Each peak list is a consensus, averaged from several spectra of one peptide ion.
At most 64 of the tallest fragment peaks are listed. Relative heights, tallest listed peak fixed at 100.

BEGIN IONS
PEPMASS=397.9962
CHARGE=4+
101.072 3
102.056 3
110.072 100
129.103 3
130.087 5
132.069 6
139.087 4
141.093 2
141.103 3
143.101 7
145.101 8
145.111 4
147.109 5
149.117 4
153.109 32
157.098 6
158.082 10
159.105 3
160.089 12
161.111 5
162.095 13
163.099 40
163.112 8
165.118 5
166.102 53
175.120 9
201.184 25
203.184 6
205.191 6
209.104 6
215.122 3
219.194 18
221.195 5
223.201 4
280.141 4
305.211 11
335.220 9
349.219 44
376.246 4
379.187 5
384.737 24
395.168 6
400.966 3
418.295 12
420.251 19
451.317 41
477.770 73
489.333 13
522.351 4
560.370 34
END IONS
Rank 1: [iTRAQ8plex]-IAAHAADLAK[iTRAQ8plex], probability 0.99
Modifications: an iTRAQ 8-plex tag on the N-terminus and an iTRAQ 8-plex tag on K10 | Chemical formula: C57[13C]14H121N19[15N]2O19 | Intensity explained: 53% | Cleavages seen: 9 of 9 | From protein: Phosphomethylpyrimidine synthase (thiC, P30136) | Residues: 519-528 | Species: Escherichia coli
Peaks accounted for: 451.317: y1, 522.351: y2, 418.295: b1, 489.333: b2, 560.370: b3, 349.219: b4(2+), 384.737: b5(2+), 420.251: b6(2+), 477.770: b7(2+), 209.104: int AH, 280.141: int AAH, 395.168: int HAAD, 110.072: immonium H, 305.211: intact tag

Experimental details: The material is from Escherichia coli. Fragmentation | HCD.